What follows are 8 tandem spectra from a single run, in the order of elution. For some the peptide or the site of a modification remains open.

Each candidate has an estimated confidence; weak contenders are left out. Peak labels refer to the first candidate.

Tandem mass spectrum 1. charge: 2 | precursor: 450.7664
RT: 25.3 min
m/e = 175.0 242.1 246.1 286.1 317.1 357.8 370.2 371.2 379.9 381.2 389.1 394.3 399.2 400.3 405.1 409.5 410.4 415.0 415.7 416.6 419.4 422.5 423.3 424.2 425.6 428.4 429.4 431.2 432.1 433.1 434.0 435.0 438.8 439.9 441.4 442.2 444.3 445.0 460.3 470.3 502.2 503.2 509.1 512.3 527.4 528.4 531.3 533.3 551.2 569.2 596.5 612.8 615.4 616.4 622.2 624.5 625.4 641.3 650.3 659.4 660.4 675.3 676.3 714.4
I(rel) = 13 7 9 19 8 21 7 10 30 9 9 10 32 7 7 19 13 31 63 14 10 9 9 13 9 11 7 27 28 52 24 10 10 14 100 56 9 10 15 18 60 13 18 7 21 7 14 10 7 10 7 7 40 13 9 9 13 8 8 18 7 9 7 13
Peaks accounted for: 175.0 [y1 +R]; 389.1 [y3 +LT]; 460.3 [y4 +A]; 531.3 [y5 +A]; 659.4 [y6 +Q]; 379.9 [y7^2 +V]; 415.7 [y8^2 +A]; 242.1 [b3 +AAV]; 370.2 [b4 +Q]; 512.3 [b6 +AA]; 625.4 [b7 +L]; 641.3 [y6-H2O]; 424.2 [b5-NH3]; 660.4 [y6 isotope]
Likeliest peptide: AAVQAALTR [very high]
Calculated mass: 899.5189 Da
Mass error: -0.7 ppm
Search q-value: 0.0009
Measured neutral mass: 899.518 Da

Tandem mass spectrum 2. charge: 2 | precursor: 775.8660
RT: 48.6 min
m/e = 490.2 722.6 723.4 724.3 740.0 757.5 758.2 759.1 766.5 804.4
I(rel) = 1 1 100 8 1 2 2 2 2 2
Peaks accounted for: 490.2 [y5]
Likeliest peptide: EAC[Carbamidomethyl]WTVSNITAGNK [low]
Measured neutral mass: 1549.717 Da

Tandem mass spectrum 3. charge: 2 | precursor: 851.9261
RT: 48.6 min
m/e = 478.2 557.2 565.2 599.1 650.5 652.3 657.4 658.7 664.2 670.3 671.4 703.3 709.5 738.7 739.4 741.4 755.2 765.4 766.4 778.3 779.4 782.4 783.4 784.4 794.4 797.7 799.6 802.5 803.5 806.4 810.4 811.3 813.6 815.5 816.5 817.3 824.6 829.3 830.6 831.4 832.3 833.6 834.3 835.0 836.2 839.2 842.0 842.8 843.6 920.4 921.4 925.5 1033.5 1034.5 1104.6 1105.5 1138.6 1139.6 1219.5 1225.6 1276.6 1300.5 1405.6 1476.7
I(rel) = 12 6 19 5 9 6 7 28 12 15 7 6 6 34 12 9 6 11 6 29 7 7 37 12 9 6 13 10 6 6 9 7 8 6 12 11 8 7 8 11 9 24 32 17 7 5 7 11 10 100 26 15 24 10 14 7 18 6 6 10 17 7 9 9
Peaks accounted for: 478.2 [y4]; 565.2 [y5 +S]; 664.2 [y6 +V]; 778.3 [y7 +N]; 920.4 [y9 +AA]; 1033.5 [y10 +I]; 1104.6 [y11 +A]; 1219.5 [y12 +D]; 1276.6 [y13 +G]; 1405.6 [y14 +E]; 703.3 [y14^2]; 1476.7 [y15 +A]; 738.7 [y15^2]; 670.3 [b7]; 783.4 [b8 +I]; 925.5 [b10 +AA]; 1138.6 [b12 +NV]; 1225.6 [b13 +S]; 831.4 [y8-H2O]; 652.3 [b7-H2O]; 765.4 [b8-H2O]; 842.8 [p-H2O^2]; 671.4 [b7 isotope]; 779.4 [y7 isotope]; 784.4 [b8 isotope]; 921.4 [y9 isotope]; 1034.5 [y10 isotope]; 1105.5 [y11 isotope]; 1139.6 [b12 isotope]
Likeliest peptide: LIAEGDAIAANVSSEDK [very high]
Calculated mass: 1701.8421 Da
Mass error: -2.6 ppm
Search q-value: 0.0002
Measured neutral mass: 1701.838 Da

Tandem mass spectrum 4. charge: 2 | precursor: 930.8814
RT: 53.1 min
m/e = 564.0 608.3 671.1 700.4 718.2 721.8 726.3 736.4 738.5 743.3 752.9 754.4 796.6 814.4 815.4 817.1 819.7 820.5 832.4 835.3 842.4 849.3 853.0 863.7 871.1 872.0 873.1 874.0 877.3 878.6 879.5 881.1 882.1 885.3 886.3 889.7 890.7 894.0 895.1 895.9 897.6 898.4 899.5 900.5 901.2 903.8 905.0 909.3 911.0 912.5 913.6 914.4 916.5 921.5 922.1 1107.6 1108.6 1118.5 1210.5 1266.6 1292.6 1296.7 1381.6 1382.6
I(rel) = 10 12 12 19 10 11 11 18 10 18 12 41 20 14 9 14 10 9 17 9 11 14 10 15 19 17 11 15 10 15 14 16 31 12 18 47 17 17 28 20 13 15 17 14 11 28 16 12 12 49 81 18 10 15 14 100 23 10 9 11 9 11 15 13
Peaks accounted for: 608.3 [y5]; 1266.6 [y11]; 1381.6 [y12 +D]; 849.3 [y7-NH3]; 922.1 [p-H2O^2]; 1382.6 [y12 isotope]
Likeliest peptide: FM[Oxidation]NADGDIDEEGQEFK [high]
Calculated mass: 1859.7520 Da
Mass error: -2.0 ppm
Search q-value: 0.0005
Measured neutral mass: 1859.748 Da

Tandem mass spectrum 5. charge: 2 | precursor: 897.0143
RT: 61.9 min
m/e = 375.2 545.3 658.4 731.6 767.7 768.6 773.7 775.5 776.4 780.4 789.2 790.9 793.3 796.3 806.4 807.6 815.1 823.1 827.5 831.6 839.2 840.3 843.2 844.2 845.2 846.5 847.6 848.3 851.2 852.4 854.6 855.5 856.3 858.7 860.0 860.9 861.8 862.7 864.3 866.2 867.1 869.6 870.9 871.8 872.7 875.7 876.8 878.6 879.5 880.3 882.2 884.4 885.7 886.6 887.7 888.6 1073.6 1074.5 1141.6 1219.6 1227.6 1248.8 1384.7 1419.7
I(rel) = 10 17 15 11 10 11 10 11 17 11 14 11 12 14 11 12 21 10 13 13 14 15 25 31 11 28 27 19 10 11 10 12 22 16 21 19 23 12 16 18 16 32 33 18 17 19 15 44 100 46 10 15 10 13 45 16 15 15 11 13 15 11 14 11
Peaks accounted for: 375.2 [y3 +VTR]; 545.3 [y5 +GI]; 658.4 [y6 +I]; 885.7 [y8 +QV]; 1141.6 [y10 +QQ]; 1384.7 [y12 +NE]; 780.4 [b7]; 1248.8 [b11]; 887.7 [p-H2O^2]
Likeliest peptide: IPVVNEQQQVIGIVTR [high]
Calculated mass: 1792.0207 Da
Mass error: -3.7 ppm
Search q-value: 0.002
Measured neutral mass: 1792.014 Da

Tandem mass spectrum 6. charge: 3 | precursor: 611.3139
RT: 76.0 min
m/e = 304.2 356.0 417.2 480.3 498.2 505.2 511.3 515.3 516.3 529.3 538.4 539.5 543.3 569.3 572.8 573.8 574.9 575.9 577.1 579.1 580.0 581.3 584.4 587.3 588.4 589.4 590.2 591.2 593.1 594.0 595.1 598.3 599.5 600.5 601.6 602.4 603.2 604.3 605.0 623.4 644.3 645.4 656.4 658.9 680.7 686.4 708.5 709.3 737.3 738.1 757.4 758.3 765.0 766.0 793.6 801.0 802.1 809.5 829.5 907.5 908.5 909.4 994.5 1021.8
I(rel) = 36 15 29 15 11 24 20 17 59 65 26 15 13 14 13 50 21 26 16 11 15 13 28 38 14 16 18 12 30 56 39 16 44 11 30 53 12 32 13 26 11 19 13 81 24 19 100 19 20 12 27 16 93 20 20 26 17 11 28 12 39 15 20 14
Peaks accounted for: 304.2 [y2 +ER]; 417.2 [y3 +L]; 516.3 [y4 +V]; 587.3 [y5 +A]; 686.4 [y6 +V]; 757.4 [y7 +A]; 680.7 [y13^2]; 538.4 [b10^2]; 573.8 [b11^2 +A]; 623.4 [b12^2 +V]; 658.9 [b13^2 +A]; 708.5 [b14^2 +V]; 765.0 [b15^2 +L]; 829.5 [b16^2 +E]; 569.3 [y5-H2O]; 529.3 [b10-H2O^2]; 588.4 [y5 isotope]; 758.3 [y7 isotope]
Likeliest peptide: VEDESELSSVAVAVLER [high]
Calculated mass: 1830.9211 Da
Mass error: -0.7 ppm
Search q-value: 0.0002
Measured neutral mass: 1830.920 Da

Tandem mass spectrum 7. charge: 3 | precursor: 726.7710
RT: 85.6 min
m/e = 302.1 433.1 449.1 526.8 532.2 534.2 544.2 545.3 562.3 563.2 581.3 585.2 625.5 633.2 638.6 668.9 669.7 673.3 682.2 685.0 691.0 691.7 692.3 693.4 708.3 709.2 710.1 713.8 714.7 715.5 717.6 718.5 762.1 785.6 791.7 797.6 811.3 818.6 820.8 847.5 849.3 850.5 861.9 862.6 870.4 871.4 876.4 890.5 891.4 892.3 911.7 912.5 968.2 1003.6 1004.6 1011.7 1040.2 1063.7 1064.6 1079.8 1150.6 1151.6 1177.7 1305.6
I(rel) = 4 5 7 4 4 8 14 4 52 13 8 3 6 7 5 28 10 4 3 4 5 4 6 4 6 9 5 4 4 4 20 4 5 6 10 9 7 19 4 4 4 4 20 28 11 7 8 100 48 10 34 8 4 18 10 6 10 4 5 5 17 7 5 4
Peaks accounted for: 762.1 [y13^2]; 797.6 [y14^2 +A]; 861.9 [y15^2 +E]; 911.7 [y16^2 +V]; 968.2 [y17^2 +L]; 1040.2 [y19^2 +GS]; 585.2 [b6]; 785.6 [b8 +AE]
Likeliest peptide: VGSLVEAEIIDIKPLEVILK [very high]
Calculated mass: 2177.2923 Da
Mass error: -0.5 ppm
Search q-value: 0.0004
Measured neutral mass: 2177.291 Da

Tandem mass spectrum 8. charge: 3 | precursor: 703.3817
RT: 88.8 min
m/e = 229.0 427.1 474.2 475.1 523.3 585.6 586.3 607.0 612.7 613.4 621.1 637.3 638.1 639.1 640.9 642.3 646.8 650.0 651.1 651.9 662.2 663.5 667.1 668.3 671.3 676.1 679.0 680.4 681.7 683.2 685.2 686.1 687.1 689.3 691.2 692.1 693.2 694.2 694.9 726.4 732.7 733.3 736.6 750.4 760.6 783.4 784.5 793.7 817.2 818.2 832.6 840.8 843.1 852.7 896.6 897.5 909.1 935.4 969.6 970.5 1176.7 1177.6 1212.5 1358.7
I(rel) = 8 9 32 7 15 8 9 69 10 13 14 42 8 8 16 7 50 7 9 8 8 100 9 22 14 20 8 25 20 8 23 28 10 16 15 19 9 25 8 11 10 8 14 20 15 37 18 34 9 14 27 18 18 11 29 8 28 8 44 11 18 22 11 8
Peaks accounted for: 474.2 [y4]; 637.3 [y5 +Y]; 750.4 [y6 +L]; 1212.5 [y10]; 607.0 [y10^2]; 663.5 [y11^2 +L]; 793.7 [y13^2 +FI]; 843.1 [y14^2 +V]; 969.6 [y17^2 +PGV]; 523.3 [b6]; 783.4 [b8 +FI]; 896.6 [b9 +L]; 1358.7 [b13]; 680.4 [b13^2]; 736.6 [b14^2 +L]; 818.2 [b15^2 +Y]; 733.3 [y6-NH3]; 1177.6 [b12-H2O]; 642.3 [a7]; 475.1 [y4 isotope]; 638.1 [y5 isotope]; 784.5 [b8 isotope]; 897.5 [b9 isotope]
Likeliest peptide: GLPGVVFILPDSYLYPETK [high]
Calculated mass: 2107.1241 Da
Mass error: -0.4 ppm
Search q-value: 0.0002
Measured neutral mass: 2107.123 Da

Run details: Digestion protease: trypsin. Fragmentation | CID. Fragment masses are of low resolution, good to about 0.5 m/z.